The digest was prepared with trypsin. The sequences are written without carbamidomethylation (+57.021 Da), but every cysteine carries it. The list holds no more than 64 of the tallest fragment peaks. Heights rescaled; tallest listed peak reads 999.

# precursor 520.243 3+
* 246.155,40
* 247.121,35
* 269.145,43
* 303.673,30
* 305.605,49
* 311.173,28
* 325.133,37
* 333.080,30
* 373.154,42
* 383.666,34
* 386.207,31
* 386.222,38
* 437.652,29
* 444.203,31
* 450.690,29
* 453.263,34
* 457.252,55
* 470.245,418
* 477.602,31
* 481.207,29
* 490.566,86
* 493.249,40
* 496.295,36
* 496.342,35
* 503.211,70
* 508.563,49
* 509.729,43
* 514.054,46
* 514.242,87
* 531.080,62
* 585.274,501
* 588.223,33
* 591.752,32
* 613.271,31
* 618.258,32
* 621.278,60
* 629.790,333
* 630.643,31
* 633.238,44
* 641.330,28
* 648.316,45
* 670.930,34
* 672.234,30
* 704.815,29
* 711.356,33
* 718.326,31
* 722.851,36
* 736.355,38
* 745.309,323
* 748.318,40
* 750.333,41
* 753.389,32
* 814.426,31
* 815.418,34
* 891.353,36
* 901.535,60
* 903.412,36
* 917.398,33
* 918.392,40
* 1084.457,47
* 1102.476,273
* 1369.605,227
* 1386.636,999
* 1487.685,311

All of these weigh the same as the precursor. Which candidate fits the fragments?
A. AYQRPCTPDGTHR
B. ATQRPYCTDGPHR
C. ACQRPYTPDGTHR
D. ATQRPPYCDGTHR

Final answer: D, ATQRPPYCDGTHR. Counting the matched b and y ions gives 3 for A, 6 for B, 3 for C and 11 for D.

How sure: confident
Fragment ions:
269.145 → b5-NH3^2
373.154 → y6^2
457.252 → b4
470.245 → y4
503.211 → y8^2
514.242 → precursor-H2O^3
585.274 → y5
621.278 → y10-NH3^2
629.790 → y10^2
633.238 → int PPYCD
745.309 → y6
814.426 → b7
891.353 → y7-NH3
1084.457 → y9-H2O
1102.476 → y9
1369.605 → y11-NH3
1386.636 → y11
1487.685 → y12